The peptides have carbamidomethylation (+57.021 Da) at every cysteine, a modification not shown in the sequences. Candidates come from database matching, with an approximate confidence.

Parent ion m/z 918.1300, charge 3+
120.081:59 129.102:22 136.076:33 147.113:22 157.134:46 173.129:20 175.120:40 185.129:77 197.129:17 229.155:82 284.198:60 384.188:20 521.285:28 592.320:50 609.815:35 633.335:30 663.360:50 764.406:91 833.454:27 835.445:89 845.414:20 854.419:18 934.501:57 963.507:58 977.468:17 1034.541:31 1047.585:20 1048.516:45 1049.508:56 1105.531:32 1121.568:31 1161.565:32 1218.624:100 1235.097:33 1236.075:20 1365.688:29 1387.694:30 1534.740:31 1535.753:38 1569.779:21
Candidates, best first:
- ALVMQLFQDHGFFPSAQATAAFQAR 0.99
Modifications: none | Formula: C126H186N34O34S | Calculated mass: 2751.3591 Da | Precursor mass error: +3.3 ppm | Protein match: Protein capicua homolog (CIC, Q96RK0) | Species: Homo sapiens | Observed mass: 2751.368 Da | Order not shown by the fragments: A1-L2, M4-Q5, L6-H10, G11-F12, F22-A24
Interpreted peaks:
m/z 175.120: y1
m/z 521.285: y4
m/z 592.320: y5
m/z 663.360: y6
m/z 764.406: y7
m/z 835.445: y8
m/z 963.507: y9
m/z 1034.541: y10
m/z 1121.568: y11
m/z 1218.624: y12
m/z 609.815: y12^2+
m/z 1365.688: y13
m/z 1569.779: y15
m/z 1105.531: y20^2+
m/z 1235.097: y22^2+
m/z 185.129: b2
m/z 284.198: b3
m/z 1387.694: b12
m/z 1534.740: b13
m/z 845.414: y16-NH3^2+
m/z 157.134: a2
m/z 384.188: internal-PSAQ
m/z 120.081: imm(F)
m/z 1535.753: b13 13C

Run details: The sample was sourced from Homo sapiens. Digestion was done with trypsin. Tandem mass spectra were obtained by HCD.